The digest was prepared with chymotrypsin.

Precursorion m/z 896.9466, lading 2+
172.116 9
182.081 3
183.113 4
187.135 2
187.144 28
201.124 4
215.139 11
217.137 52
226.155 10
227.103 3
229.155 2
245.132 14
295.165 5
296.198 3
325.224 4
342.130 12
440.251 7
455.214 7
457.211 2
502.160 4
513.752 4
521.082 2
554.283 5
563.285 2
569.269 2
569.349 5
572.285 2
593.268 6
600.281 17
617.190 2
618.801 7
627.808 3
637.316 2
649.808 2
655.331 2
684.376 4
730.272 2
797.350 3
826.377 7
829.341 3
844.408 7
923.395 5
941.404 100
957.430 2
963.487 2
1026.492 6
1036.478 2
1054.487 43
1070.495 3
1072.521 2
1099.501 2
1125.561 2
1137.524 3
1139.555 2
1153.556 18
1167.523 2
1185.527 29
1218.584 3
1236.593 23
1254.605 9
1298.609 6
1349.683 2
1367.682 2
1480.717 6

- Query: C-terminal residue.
  Tyrosine, written Y.

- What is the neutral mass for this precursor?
  It is 1791.879 Da, since (m/z − 1.00728) × 2 gives that value.

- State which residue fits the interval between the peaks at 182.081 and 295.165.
  They sit 113.084 apart, and that matches leucine or isoleucine (L/I) (residue mass 113.084).

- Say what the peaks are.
  182.081 = y1, 217.137 = a2, 245.132 = b2, 295.165 = y2, 325.224 = PKV internal, 342.130 = PED internal, 440.251 = PKVD internal, 455.214 = PEDL internal, 502.160 = DC(cam)PE internal, 554.283 = PEDLV internal, 569.349 = b5, 593.268 = b10++, 600.281 = PKVDC(cam) internal, 649.808 = b11++, 655.331 = PEDLVT internal, 684.376 = b6, 844.408 = b7, 1070.495 = b9, 1167.523 = b10-H2O, 1185.527 = b10, 1298.609 = b11, 1480.717 = b13-H2O

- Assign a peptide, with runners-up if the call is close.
  MIPKVDC(cam)PEDLVTIY [confident]

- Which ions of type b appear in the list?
  b2, b5, b6, b7, b9, b10 and b11.

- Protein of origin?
  Citramalyl-CoA lyase, mitochondrial (C01G10.7, Q93167), residues 117 to 131.